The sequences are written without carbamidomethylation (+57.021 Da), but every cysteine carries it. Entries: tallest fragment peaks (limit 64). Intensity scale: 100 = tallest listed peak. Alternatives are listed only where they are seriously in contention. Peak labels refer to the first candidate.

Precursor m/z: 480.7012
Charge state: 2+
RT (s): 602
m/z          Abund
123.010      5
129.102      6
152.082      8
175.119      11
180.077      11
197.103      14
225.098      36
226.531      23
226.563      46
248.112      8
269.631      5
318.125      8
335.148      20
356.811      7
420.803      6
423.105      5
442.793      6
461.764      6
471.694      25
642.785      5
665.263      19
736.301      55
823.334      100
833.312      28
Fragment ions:
y1	175.12
y2	335.15
y5	665.26
y6	736.30
y7	823.33
b2	225.10
y2-NH3	318.13
a2	197.10
precursor-H2O²⁺	471.69
Best match: HSASNECR - 99%
Mods: only the fixed ones | Formula: C35H57N15O15S | Theoretical neutral mass: 959.3879 Da | Error: -0.1 ppm | Backbone bonds with an ion: 5 of 7 | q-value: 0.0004

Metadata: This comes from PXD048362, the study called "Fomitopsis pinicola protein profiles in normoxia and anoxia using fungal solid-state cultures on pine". Source organism: Fomitopsis pinicola. Proteolysis: trypsin. Measured on Orbitrap Exploris 480.